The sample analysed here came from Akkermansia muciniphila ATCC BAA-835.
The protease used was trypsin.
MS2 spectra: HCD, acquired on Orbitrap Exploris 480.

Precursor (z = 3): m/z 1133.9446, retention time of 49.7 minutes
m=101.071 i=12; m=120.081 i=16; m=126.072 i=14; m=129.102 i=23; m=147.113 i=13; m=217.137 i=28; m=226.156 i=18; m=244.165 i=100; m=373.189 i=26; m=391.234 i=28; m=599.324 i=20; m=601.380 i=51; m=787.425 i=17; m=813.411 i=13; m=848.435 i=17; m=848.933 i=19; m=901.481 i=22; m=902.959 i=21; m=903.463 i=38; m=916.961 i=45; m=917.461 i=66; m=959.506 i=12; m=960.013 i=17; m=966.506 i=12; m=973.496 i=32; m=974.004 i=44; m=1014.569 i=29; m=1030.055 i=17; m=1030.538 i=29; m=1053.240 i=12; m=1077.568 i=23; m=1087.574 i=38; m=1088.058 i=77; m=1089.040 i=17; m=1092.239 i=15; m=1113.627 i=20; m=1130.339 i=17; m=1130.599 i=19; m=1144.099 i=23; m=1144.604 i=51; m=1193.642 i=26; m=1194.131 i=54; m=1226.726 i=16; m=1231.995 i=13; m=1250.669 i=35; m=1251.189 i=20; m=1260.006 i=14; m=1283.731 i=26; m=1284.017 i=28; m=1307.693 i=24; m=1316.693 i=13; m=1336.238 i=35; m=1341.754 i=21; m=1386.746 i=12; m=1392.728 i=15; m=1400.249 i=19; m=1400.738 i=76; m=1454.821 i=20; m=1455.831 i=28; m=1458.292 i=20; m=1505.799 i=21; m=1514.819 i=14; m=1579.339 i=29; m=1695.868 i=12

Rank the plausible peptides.
MIQLDEPVLREHYAHILDLVINGEPLFPK
ID confidence: almost certain
Competing matches: nothing close

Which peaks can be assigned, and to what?
244.165 (y(2)), 917.461 (b(15)++ 13C), 601.380 (y(5)), 1144.604 (b(19)++ 13C), 916.961 (b(15)++), 974.004 (b(16)++ 13C), 1087.574 (b(18)++), 973.496 (b(16)++), 1014.569 (y(9)), 1455.831 (y(13) 13C), 217.137 (a(2)), 391.234 (y(3)), 373.189 (b(3)), 1193.642 (b(20)++), 129.102 (y(1)-H2O), 1144.099 (b(19)++), 901.481 (y(8)), 1341.754 (y(12)), 1505.799 (y(26)-NH3++), 1113.627 (y(10)), 1454.821 (y(13)), 848.933 (b(14)++ 13C), 1400.249 (b(24)++), 226.156 (y(2)-H2O), 1030.055 (b(17)++), 787.425 (y(7)), 848.435 (b(14)++), 1226.726 (y(11)), 120.081 (Imm-F), 147.113 (y(1)), 1695.868 (b(14)), 101.071 (Imm-Q)

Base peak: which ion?
The signal at m/z 244.165 is annotated y(2): the last 2 residues (PK), charge 1+.